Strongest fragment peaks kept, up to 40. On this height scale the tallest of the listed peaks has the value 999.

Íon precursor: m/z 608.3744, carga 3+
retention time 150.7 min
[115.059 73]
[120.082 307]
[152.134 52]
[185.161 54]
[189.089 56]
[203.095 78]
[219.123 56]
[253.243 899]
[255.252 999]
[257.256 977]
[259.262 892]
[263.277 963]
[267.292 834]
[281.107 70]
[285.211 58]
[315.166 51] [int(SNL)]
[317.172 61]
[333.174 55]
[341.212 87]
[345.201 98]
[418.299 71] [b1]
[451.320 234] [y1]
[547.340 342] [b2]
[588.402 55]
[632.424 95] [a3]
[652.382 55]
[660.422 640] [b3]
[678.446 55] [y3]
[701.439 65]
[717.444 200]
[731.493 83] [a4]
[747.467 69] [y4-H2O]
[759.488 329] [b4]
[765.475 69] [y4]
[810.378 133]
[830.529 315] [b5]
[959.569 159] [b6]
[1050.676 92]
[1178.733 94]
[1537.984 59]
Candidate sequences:
#1 [+304.2071]-LELVAEVSNLK[+304.2071] 99%
Mods: a TMTpro tag on the N-terminus and a TMTpro tag on K11
Formula: C70[13C]14H145N15[15N]4O24
Precursor mass error: -2.6 ppm
Intensity explained: 25%
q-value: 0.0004
Precursor neutral mass: 1822.101 Da

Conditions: Origin (species): Cricetulus griseus. Sample details: run type: fraction series; strain: CHO-K1 GS; material: cells; extract: tryptic peptides, high pH reversed-phase fraction; fraction: fraction 3. Proteolysis: trypsin. The experiment used timsTOF Pro as its mass spectrometer.